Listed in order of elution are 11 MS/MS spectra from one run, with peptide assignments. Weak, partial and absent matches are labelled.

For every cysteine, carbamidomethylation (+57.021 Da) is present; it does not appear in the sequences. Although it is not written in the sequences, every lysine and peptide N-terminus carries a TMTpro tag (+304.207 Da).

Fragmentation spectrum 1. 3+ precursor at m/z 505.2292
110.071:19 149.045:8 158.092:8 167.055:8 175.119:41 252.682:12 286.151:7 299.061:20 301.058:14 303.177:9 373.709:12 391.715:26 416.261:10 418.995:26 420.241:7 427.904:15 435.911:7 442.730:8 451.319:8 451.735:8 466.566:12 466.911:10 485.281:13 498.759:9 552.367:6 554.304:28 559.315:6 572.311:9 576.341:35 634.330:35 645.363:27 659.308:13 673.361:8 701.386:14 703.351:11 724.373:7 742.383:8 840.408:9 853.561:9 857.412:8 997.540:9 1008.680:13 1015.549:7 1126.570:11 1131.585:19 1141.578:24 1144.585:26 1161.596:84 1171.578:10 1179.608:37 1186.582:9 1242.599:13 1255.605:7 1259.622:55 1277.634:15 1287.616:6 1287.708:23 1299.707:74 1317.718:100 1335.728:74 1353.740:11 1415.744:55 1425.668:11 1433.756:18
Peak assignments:
| m/z | ion |
|---|---|
| 175.119 | y(1) |
| 303.177 | y(2) |
| 416.261 | y(3) |
| 576.341 | b(2) |
| 158.092 | y(1)-NH3 |
| 286.151 | y(2)-NH3 |
| 485.281 | y(4)-H3PO4 |
| 572.311 | y(5)-H3PO4 |
| 673.361 | y(6)-H3PO4 |
| 559.315 | b(2)-NH3 |
| 645.363 | b(3)-H3PO4 |
| 373.709 | b(4)-H3PO4(2+) |
Top hit: RDS[+79.9663]TSS[+79.9663]LQR
Posterior probability: 75%
Close rivals: RDS[+79.9663]TS[+79.9663]SLQR, probability 5%; none of these, probability 20%
From protein: Inactive rhomboid protein 1 (Rhbdf1, Q6PIX5) | Protein's organism: Mus musculus

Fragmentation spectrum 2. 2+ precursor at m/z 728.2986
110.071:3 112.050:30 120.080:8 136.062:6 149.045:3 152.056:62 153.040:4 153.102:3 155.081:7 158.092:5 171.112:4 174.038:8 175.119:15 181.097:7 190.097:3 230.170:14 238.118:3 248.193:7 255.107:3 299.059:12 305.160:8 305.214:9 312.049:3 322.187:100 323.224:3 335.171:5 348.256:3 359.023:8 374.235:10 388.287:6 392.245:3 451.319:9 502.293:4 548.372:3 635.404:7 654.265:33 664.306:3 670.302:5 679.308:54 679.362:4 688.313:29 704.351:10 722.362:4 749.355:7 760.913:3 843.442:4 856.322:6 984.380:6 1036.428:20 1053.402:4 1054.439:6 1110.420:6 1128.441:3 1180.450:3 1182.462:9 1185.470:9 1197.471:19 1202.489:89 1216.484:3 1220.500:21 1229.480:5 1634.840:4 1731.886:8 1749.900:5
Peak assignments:
| m/z | ion |
|---|---|
| 175.119 | y(1) |
| 322.187 | y(2) |
| 654.265 | y(5) |
| 856.322 | y(7) |
| 984.380 | y(8) |
| 158.092 | y(1)-NH3 |
| 305.160 | y(2)-NH3 |
| 502.293 | b(2)-H3PO4 |
| 704.351 | b(4)-H3PO4 |
| 1036.428 | b(7)-H3PO4 |
| 679.308 | p-H3PO4(2+) |
| 120.080 | immonium F |
| 305.214 | whole tag |
Top hit: S[+79.9663]QSDCGDFR
Posterior probability: 98%
Close rivals: none close
Calculated monoisotopic mass: 1454.5822 Da | From protein: CapZ-interacting protein (Rcsd1, Q3UZA1) | Protein's organism: Mus musculus | Order not shown by the fragments: S3-D4, C5-D7

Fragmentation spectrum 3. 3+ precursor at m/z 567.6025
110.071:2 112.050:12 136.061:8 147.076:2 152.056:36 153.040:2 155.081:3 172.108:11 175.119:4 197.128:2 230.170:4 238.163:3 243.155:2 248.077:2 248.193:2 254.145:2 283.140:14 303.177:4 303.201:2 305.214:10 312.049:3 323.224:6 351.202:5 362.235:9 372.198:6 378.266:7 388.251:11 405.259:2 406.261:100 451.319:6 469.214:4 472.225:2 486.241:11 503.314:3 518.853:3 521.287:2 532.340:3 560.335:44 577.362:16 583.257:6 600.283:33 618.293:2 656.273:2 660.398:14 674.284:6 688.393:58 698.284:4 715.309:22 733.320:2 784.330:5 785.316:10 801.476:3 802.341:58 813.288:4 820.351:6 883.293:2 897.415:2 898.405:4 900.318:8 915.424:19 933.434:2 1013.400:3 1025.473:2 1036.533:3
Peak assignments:
| m/z | ion |
|---|---|
| 147.076 | y(1) |
| 303.177 | y(2) |
| 813.288 | y(6) |
| 900.318 | y(7) |
| 1013.400 | y(8) |
| 406.261 | b(1) |
| 503.314 | b(2) |
| 560.335 | b(3) |
| 688.393 | b(4) |
| 801.476 | b(5) |
| 372.198 | y(3)-H3PO4 |
| 486.241 | y(4)-H3PO4 |
| 600.283 | y(5)-H3PO4 |
| 715.309 | y(6)-H3PO4 |
| 802.341 | y(7)-H3PO4 |
| 883.293 | y(7)-NH3 |
| 915.424 | y(8)-H3PO4 |
| 378.266 | a(1) |
| 532.340 | a(3) |
| 660.398 | a(4) |
| 155.081 | int. PG |
| 283.140 | int. PGQ |
| 305.214 | whole tag |
Top hit: TPGQLSDNNS[+79.9663]RQ
Posterior probability: 99%
Close rivals: none close
Calculated monoisotopic mass: 1699.7851 Da | From protein: Vacuolar protein sorting-associated protein 26B (Vps26b, Q8C0E2) | Protein's organism: Mus musculus | Order not shown by the fragments: D7-S10

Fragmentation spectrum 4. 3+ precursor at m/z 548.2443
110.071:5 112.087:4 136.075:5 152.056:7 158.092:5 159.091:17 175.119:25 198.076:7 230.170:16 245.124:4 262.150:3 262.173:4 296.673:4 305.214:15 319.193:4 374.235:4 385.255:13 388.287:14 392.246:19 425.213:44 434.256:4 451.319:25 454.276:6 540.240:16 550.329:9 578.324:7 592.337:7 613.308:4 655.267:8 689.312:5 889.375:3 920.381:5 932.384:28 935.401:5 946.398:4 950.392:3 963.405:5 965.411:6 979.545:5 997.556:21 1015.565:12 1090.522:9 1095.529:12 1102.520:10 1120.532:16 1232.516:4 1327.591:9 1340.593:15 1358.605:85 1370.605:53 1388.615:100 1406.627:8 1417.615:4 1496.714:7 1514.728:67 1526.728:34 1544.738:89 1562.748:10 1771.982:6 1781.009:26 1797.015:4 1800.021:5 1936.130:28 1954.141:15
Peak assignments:
| m/z | ion |
|---|---|
| 175.119 | y(1) |
| 262.150 | y(2) |
| 425.213 | y(3) |
| 540.240 | y(4) |
| 655.267 | y(5) |
| 392.246 | b(1) |
| 578.324 | b(2) |
| 158.092 | y(1)-NH3 |
| 245.124 | y(2)-NH3 |
| 1120.532 | b(7)-H3PO4 |
| 550.329 | a(2) |
| 112.087 | immonium R-NH3 |
| 136.075 | immonium Y |
| 159.091 | immonium W |
| 305.214 | whole tag |
Top hit: SWS[+79.9663]SRDDYSR
Posterior probability: 50%
Close rivals: SWSS[+79.9663]RDDYSR, probability 50%
From protein: Eukaryotic translation initiation factor 4B (Eif4b, Q8BGD9) | Protein's organism: Mus musculus

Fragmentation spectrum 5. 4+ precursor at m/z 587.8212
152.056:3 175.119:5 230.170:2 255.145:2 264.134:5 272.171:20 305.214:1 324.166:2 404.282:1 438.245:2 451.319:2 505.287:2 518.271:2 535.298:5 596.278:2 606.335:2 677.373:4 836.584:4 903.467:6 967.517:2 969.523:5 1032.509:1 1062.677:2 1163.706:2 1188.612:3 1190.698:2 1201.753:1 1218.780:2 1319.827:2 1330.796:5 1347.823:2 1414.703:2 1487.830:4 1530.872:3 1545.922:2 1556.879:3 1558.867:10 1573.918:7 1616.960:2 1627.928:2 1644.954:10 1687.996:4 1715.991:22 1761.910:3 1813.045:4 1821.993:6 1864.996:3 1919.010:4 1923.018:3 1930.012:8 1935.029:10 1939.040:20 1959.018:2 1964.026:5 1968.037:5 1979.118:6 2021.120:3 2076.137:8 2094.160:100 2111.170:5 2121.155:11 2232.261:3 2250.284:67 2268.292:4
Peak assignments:
| m/z | ion |
|---|---|
| 175.119 | y(1) |
| 272.171 | y(2) |
| 404.282 | b(1) |
| 836.584 | b(2) |
| 1062.677 | b(4) |
| 1218.780 | b(5) |
| 1347.823 | b(6) |
| 1573.918 | b(8) |
| 1644.954 | b(9) |
| 1715.991 | b(10) |
| 1813.045 | b(11) |
| 255.145 | y(2)-NH3 |
| 438.245 | y(4)-H3PO4 |
| 535.298 | y(5)-H3PO4 |
| 606.335 | y(6)-H3PO4 |
| 677.373 | y(7)-H3PO4 |
| 903.467 | y(9)-H3PO4 |
| 1032.509 | y(10)-H3PO4 |
| 1188.612 | y(11)-H3PO4 |
| 1414.703 | y(13)-H3PO4 |
| 1201.753 | b(5)-NH3 |
| 1330.796 | b(6)-NH3 |
| 1556.879 | b(8)-NH3 |
| 1627.928 | b(9)-NH3 |
| 1979.118 | b(13)-H3PO4 |
| 1319.827 | a(6) |
| 1545.922 | a(8) |
| 1616.960 | a(9) |
| 1687.996 | a(10) |
| 305.214 | whole tag |
Top hit: VKPEREPEAAPPS[+79.9663]PR
Posterior probability: 99%
Close rivals: none close
Calculated monoisotopic mass: 2347.2546 Da | From protein: DNA excision repair protein ERCC-5 (Ercc5, P35689) | Protein's organism: Mus musculus | Order not shown by the fragments: P3-E4, P7-E8, P12-S13

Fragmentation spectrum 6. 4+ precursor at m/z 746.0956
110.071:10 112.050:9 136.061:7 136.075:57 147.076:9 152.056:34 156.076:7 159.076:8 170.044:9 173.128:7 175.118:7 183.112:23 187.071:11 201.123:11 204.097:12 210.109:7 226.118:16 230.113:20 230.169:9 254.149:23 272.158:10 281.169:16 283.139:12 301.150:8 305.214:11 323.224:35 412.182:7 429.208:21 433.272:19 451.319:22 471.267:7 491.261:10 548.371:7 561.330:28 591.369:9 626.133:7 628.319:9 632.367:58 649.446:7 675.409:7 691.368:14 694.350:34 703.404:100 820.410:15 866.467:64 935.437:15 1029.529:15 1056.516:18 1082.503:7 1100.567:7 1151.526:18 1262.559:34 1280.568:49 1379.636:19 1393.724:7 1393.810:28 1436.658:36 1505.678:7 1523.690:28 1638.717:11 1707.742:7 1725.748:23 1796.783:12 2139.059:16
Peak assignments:
| m/z | ion |
|---|---|
| 147.076 | y(1) |
| 204.097 | y(2) |
| 429.208 | y(4) |
| 694.350 | y(7) |
| 1056.516 | y(10) |
| 433.272 | b(1) |
| 561.330 | b(2) |
| 632.367 | b(3) |
| 703.404 | b(4) |
| 866.467 | b(5) |
| 1029.529 | b(6) |
| 1100.567 | b(7) |
| 187.071 | y(2)-NH3 |
| 412.182 | y(4)-NH3 |
| 675.409 | a(4) |
| 283.139 | int. PQG |
| 301.150 | int. AQT |
| 491.261 | int. PPAPQ |
| 628.319 | int. PQHPPA |
| 110.071 | immonium H |
| 136.075 | immonium Y |
| 305.214 | whole tag |
Top hit: QQAAYYAQTS[+79.9663]PQGM[+15.9949]PQHPPAPQGQ
Posterior probability: 85%
Close rivals: QQAAYYAQT[+79.9663]SPQGM[+15.9949]PQHPPAPQGQ, probability 10%
Calculated monoisotopic mass: 2980.3500 Da | From protein: Far upstream element-binding protein 1 (Fubp1, A0A0G2JGW9) | Protein's organism: Mus musculus | Order not shown by the fragments: Q8-M14, P15-H17, P18-A20, P21-Q22

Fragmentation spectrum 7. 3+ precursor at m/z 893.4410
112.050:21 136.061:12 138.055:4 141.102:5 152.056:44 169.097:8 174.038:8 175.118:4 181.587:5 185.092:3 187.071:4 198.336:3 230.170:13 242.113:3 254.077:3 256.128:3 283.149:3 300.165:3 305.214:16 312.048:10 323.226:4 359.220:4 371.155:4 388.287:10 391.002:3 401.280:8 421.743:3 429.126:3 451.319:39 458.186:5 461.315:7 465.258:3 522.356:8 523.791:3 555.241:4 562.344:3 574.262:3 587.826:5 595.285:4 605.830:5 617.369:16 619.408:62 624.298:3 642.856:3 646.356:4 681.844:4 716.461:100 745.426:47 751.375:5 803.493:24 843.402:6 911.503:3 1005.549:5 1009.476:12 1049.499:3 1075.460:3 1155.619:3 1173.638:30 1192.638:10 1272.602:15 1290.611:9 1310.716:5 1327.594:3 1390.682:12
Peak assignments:
| m/z | ion |
|---|---|
| 451.319 | y(1) |
| 522.356 | y(2) |
| 619.408 | y(3) |
| 716.461 | y(4) |
| 803.493 | y(5) |
| 1005.549 | y(7) |
| 1173.638 | y(9) |
| 461.315 | b(1) |
| 843.402 | b(4) |
| 1155.619 | y(9)-H2O |
| 617.369 | b(3)-H3PO4 |
| 745.426 | b(4)-H3PO4 |
| 421.743 | b(5)-H3PO4(2+) |
| 1009.476 | b(6)-H3PO4 |
| 141.102 | int. PA-CO |
| 169.097 | int. PA |
| 185.092 | int. SP |
| 256.128 | int. PAS |
| 371.155 | int. PASD |
| 458.186 | int. PASDS |
| 555.241 | int. PASDSP |
| 305.214 | whole tag |
Top hit: RSS[+79.9663]QPS[+79.9663]PTTVPASDSPPAK
Posterior probability: 25%
Close rivals: RS[+79.9663]SQPS[+79.9663]PTTVPASDSPPAK, probability 20%; RSS[+79.9663]QPSPTT[+79.9663]VPASDSPPAK, probability 15%; RS[+79.9663]SQPSPTT[+79.9663]VPASDSPPAK, probability 15%; none of these, probability 25%

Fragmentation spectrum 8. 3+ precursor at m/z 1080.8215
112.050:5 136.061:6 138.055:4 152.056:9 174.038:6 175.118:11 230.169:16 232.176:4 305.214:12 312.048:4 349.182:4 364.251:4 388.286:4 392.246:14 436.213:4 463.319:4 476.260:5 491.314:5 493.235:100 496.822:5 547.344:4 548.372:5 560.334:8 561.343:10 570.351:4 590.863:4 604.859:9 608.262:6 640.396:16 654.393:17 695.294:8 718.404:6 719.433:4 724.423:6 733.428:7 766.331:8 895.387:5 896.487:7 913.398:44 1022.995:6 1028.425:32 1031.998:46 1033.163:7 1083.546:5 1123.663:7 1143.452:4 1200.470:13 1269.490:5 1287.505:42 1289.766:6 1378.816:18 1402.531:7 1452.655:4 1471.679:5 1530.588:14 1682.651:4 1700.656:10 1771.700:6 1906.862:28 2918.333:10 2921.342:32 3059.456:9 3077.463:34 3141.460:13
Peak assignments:
| m/z | ion |
|---|---|
| 175.118 | y(1) |
| 349.182 | y(3) |
| 436.213 | y(4) |
| 493.235 | y(5) |
| 608.262 | y(6) |
| 695.294 | y(7) |
| 766.331 | y(8) |
| 913.398 | y(9) |
| 1028.425 | y(10) |
| 1143.452 | y(11) |
| 1200.470 | y(12) |
| 1287.505 | y(13) |
| 1402.531 | y(14) |
| 1530.588 | y(16) |
| 392.246 | b(1) |
| 491.314 | b(2) |
| 895.387 | y(9)-H2O |
| 1269.490 | y(13)-H2O |
| 1700.656 | y(18)-CH4SO |
| 1771.700 | y(19)-CH4SO |
| 560.334 | b(3)-H3PO4 |
| 496.822 | b(4)-H3PO4(2+) |
| 561.343 | b(5)-H3PO4(2+) |
| 604.859 | b(6)-H3PO4(2+) |
| 654.393 | b(7)-H3PO4(2+) |
| 1378.816 | b(8)-H3PO4 |
| 733.428 | b(9)-H3PO4(2+) |
| 364.251 | a(1) |
| 463.319 | a(2) |
| 305.214 | whole tag |
Top hit: SVS[+79.9663]KESVASM[+15.9949]GADSGDDFASDGSSSR
Posterior probability: 98%
Close rivals: none close
Calculated monoisotopic mass: 3239.4423 Da | From protein: Golgin subfamily A member 1 (Golga1, Q9CW79) | Protein's organism: Mus musculus | Order not shown by the fragments: S3-M10, G11-A12

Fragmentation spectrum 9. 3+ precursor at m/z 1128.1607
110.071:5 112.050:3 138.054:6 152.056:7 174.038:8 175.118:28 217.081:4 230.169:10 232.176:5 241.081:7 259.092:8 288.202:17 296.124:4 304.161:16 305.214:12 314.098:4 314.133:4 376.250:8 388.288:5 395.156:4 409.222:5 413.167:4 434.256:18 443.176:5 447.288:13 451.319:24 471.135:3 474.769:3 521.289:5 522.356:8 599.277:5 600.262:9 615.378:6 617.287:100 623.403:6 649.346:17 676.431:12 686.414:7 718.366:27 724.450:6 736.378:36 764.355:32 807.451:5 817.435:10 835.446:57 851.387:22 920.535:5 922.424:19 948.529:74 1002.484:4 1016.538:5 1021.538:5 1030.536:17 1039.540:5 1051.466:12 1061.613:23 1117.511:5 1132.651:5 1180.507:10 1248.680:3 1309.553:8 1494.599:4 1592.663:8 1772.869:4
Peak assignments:
| m/z | ion |
|---|---|
| 175.118 | y(1) |
| 304.161 | y(2) |
| 617.287 | y(5) |
| 764.355 | y(6) |
| 851.387 | y(7) |
| 922.424 | y(8) |
| 1051.466 | y(9) |
| 1180.507 | y(10) |
| 1309.553 | y(11) |
| 434.256 | b(1) |
| 521.289 | b(2) |
| 649.346 | b(3) |
| 736.378 | b(4) |
| 835.446 | b(5) |
| 948.529 | b(6) |
| 1061.613 | b(7) |
| 1132.651 | b(8) |
| 599.277 | y(5)-H2O |
| 600.262 | y(5)-NH3 |
| 1592.663 | y(14)-H3PO4 |
| 718.366 | b(4)-H2O |
| 817.435 | b(5)-H2O |
| 807.451 | a(5) |
| 920.535 | a(6) |
| 217.081 | int. SE |
| 241.081 | int. EE-H2O |
| 259.092 | int. EE |
| 296.124 | int. PSE-H2O |
| 314.133 | int. PSE |
| 443.176 | int. PSEE |
| 305.214 | whole tag |
Top hit: ESQSVLIADGDGSEVS[+79.9663]DEEEASFPSEER
Posterior probability: 85%
Close rivals: ESQSVLIADGDGS[+79.9663]EVSDEEEASFPSEER, probability 15%
Calculated monoisotopic mass: 3381.4582 Da | From protein: Cyclin-G-associated kinase (Gak, Q99KY4) | Protein's organism: Mus musculus | Order not shown by the fragments: D9-D17, P24-E26

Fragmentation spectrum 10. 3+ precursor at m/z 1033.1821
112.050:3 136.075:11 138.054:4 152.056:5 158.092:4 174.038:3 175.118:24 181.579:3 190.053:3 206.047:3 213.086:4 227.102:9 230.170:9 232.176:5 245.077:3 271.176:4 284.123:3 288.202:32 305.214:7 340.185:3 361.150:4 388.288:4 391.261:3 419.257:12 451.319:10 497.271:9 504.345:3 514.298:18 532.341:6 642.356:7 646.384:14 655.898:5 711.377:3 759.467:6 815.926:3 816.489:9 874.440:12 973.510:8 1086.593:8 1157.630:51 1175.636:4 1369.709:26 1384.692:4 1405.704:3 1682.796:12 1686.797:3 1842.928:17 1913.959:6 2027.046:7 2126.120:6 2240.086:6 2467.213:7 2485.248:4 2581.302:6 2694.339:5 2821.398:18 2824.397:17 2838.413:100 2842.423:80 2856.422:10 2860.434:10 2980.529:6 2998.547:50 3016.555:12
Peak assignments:
| m/z | ion |
|---|---|
| 175.118 | y(1) |
| 288.202 | y(2) |
| 514.298 | y(4) |
| 642.356 | y(5) |
| 419.257 | b(1) |
| 532.341 | b(2) |
| 646.384 | b(3) |
| 759.467 | b(4) |
| 816.489 | b(5) |
| 815.926 | b(12)(2+) |
| 1842.928 | b(14) |
| 1913.959 | b(15) |
| 2027.046 | b(16) |
| 2126.120 | b(17) |
| 158.092 | y(1)-NH3 |
| 271.176 | y(2)-NH3 |
| 497.271 | y(4)-NH3 |
| 711.377 | y(6)-H3PO4 |
| 874.440 | y(7)-H3PO4 |
| 1086.593 | y(9)-H3PO4 |
| 1157.630 | y(10)-H3PO4 |
| 2581.302 | y(23)-H3PO4 |
| 1369.709 | b(10)-H2O |
| 391.261 | a(1) |
| 504.345 | a(2) |
| 213.086 | int. PD |
| 227.102 | int. PE |
| 284.123 | int. PDA |
| 340.185 | int. PEI |
| 136.075 | immonium Y |
| 305.214 | whole tag |
Top hit: NLNIGSSYAYSRPDALVYS[+79.9663]QPEIR
Posterior probability: 99%
Close rivals: none close
Calculated monoisotopic mass: 3096.5242 Da | From protein: Tyrosine-protein phosphatase non-receptor type 21 (Ptpn21, Q62136) | Protein's organism: Mus musculus | Order not shown by the fragments: S6-R12, P13-D14, Y18-S19, P21-E22

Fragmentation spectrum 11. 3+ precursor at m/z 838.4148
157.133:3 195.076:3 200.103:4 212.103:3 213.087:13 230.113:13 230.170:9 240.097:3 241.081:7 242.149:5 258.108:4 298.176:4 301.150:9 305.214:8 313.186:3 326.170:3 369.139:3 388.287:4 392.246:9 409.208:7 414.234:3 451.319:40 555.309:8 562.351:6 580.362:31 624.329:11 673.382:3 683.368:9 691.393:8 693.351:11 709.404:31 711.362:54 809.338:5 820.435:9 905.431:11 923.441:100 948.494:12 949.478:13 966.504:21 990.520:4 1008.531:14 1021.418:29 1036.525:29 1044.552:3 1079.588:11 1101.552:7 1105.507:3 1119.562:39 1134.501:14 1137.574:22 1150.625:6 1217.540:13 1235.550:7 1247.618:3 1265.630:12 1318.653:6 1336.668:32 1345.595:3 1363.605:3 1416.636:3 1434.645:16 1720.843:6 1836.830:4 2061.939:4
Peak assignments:
| m/z | ion |
|---|---|
| 451.319 | y(1) |
| 580.362 | y(2) |
| 709.404 | y(3) |
| 966.504 | y(5) |
| 1079.588 | y(6) |
| 1150.625 | y(7) |
| 392.246 | b(1) |
| 555.309 | b(2) |
| 809.338 | b(4) |
| 1021.418 | b(6) |
| 1134.501 | b(7) |
| 1235.550 | b(8) |
| 1363.605 | b(9) |
| 1434.645 | b(10) |
| 562.351 | y(2)-H2O |
| 691.393 | y(3)-H2O |
| 820.435 | y(4)-H2O |
| 948.494 | y(5)-H2O |
| 949.478 | y(5)-NH3 |
| 624.329 | b(3)-H2O |
| 711.362 | b(4)-H3PO4 |
| 923.441 | b(6)-H3PO4 |
| 1036.525 | b(7)-H3PO4 |
| 1137.574 | b(8)-H3PO4 |
| 1217.540 | b(8)-H2O |
| 1265.630 | b(9)-H3PO4 |
| 1345.595 | b(9)-H2O |
| 1336.668 | b(10)-H3PO4 |
| 1416.636 | b(10)-H2O |
| 200.103 | int. QA |
| 212.103 | int. TQ-H2O |
| 213.087 | int. PD |
| 230.113 | int. TQ |
| 240.097 | int. QE-H2O |
| 242.149 | int. LQ |
| 258.108 | int. QE |
| 301.150 | int. TQA |
| 313.186 | int. QAL |
| 326.170 | int. PDI |
| 414.234 | int. ITQA |
| 305.214 | whole tag |
Top hit: SYSS[+79.9663]PDITQALQEEEK
Posterior probability: 55%
Close rivals: SYS[+79.9663]SPDITQALQEEEK, probability 40%
From protein: Ubiquitin carboxyl-terminal hydrolase 8 (Usp8, Q80U87) | Protein's organism: Mus musculus

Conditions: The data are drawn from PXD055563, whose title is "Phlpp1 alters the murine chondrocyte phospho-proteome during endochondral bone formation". The sample under study is from Mus musculus. Sample conditions: material: chondrocytes; extract: phosphopeptide enriched (Fe-NTA); fraction: 01. Proteolytic enzyme: trypsin. Measured on Orbitrap Fusion Lumos.